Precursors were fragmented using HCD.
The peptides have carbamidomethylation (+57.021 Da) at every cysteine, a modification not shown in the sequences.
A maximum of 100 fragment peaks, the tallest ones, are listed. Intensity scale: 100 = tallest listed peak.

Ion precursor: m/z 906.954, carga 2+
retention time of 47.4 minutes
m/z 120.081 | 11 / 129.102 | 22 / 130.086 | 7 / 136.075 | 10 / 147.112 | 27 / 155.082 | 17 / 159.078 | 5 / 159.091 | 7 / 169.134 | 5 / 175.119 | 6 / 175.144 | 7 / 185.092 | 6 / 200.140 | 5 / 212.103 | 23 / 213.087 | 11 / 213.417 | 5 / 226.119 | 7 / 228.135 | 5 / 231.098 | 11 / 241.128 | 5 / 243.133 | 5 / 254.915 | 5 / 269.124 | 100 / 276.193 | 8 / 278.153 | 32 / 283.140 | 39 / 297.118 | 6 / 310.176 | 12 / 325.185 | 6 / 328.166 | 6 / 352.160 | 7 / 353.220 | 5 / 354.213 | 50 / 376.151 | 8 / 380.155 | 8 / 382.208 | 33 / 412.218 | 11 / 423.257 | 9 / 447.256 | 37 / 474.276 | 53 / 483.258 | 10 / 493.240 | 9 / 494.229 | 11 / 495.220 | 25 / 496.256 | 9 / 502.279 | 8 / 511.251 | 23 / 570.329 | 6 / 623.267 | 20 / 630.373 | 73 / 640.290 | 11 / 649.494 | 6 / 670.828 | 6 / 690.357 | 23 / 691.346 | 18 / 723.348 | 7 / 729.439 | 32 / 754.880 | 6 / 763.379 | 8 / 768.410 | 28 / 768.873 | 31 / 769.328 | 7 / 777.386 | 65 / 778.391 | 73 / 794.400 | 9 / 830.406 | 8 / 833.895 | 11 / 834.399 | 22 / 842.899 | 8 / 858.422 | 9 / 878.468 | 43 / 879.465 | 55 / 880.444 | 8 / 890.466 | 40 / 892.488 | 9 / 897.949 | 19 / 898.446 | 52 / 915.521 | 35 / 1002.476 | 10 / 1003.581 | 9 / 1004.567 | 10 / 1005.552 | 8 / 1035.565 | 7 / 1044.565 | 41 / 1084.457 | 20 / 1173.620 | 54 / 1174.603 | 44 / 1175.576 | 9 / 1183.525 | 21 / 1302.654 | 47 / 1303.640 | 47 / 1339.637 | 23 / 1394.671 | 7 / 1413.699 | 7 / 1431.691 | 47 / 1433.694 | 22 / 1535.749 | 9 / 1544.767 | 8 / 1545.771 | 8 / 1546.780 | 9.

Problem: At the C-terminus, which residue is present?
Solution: Lysine, K.

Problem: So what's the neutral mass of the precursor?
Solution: Neutral mass: 1811.893 Da; formula: (m/z − 1.00728) × 2.

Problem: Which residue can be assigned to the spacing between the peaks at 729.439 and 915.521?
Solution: Peak-to-peak difference 186.082; matches tryptophan (W), residue mass 186.079.

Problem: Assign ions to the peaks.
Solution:
- y1, 147.112
- y2, 278.153
- y4, 474.276
- y5, 630.373
- y6, 729.439
- y7, 915.521
- y8, 1044.565
- y9, 1173.620
- y10, 1302.654
- y11, 1431.691
- y12, 1544.767
- y14^2+, 858.422
- b2, 155.082
- b3, 269.124
- b4, 382.208
- b5, 511.251
- b6, 640.290
- b7, 769.328
- b9, 1084.457
- b10, 1183.525
- b11, 1339.637
- b13, 1535.749
- b14^2+, 833.895
- y1-18, 129.102
- y1-17, 130.086
- y11-18, 1413.699
- b5-18, 493.240
- b5-17, 494.229
- b6-17, 623.267
- a3, 241.128
- a4, 354.213
- a5, 483.258
- parent-18^2+, 897.949
- parent-17^2+, 898.446
- internal NL-28, 200.140
- internal NL, 228.135
- internal LE, 243.133
- Imm-W, 159.091
- b14^2+ isotope, 834.399
- y12 isotope, 1545.771
- y12 2nd isotope, 1546.780

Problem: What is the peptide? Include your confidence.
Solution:
1. PGNLEEEEWVRPVMK	99%

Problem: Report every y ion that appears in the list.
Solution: y1, y2, y4, y5, y6, y7, y8, y9, y10, y11, y12 and y14.

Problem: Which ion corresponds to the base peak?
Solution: The peak at m/z 269.124 comes from b3, that is, the first 3 residues (PGN), charge 1+.

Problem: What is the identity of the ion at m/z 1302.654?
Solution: The m/z 1302.654 peak is y10, meaning the last 10 residues (EEEWVRPVMK), charge 1+.

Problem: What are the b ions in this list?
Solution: b2, b3, b4, b5, b6, b7, b9, b10, b11, b13 and b14.